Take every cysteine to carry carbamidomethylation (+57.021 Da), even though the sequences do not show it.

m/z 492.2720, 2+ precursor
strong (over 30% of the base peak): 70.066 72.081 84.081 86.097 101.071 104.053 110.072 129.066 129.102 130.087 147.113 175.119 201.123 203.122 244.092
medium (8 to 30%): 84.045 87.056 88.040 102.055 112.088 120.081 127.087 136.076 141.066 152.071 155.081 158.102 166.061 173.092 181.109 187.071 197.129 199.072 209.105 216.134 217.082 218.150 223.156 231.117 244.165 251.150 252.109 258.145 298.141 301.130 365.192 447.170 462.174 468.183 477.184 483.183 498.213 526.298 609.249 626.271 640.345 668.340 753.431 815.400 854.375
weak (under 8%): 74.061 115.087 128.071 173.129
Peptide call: MVINHIEK
Probability: 0.95
Share of listed intensity explained: 50%
Bond coverage: 4 of 7
Neutral mass: 982.529 Da
Order not shown by the fragments: M1-V2, H5-E7
Interpreted peaks: 72.081 V immonium, 84.045 E-H2O immonium, 84.081 K-NH3 immonium, 86.097 L/I immonium, 87.056 N immonium, 102.055 E immonium, 104.053 M immonium, 110.072 H immonium, 129.102 y_1-H2O, 130.087 y_1-NH3, 147.113 y_1, 203.122 a_2, 231.117 b_2, 258.145 y_2-H2O, 526.298 y_4, 640.345 y_5, 753.431 y_6

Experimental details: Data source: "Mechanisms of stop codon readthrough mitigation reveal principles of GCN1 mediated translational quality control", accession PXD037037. Species listed for the study: Caenorhabditis elegans and Homo sapiens. Digested with trypsin. These are HCD spectra acquired on Q Exactive HF.